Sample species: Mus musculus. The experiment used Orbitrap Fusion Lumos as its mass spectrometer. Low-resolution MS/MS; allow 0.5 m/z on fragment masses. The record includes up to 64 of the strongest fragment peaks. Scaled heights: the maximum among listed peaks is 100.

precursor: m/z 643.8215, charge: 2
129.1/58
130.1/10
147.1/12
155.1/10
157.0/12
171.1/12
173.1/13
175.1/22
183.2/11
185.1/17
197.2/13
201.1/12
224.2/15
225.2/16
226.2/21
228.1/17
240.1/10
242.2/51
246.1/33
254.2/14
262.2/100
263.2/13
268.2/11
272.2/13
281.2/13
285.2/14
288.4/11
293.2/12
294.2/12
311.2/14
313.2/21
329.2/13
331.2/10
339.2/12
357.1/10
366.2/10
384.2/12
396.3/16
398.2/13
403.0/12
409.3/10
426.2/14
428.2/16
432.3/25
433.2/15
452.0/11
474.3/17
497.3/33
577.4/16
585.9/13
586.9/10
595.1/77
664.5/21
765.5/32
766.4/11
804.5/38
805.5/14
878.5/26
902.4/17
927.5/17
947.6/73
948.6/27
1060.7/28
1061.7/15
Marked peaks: 595.1 = precursor-H3PO4++, 947.6 = y8-H3PO4, 242.2 = b2, 246.1 = y2, 765.5 = y6, 1060.7 = y9-H3PO4, 948.6 = y8-H3PO4 isotope, 878.5 = y7, 175.1 = y1, 225.2 = b2-NH3, 224.2 = b2-H2O, 1061.7 = y9-H3PO4 isotope, 311.2 = b3-H3PO4, 766.4 = y6 isotope, 409.3 = b3
First choice: QLS(+79.97)LPYKMAR
P(correct): 0.99
PTMs: phosphorylation on S3
Precursor error: +2.4 ppm
Intensity explained: 35%
Neutral mass: 1285.628 Da
Residues the ladder does not order: Q1-L2, P5-M8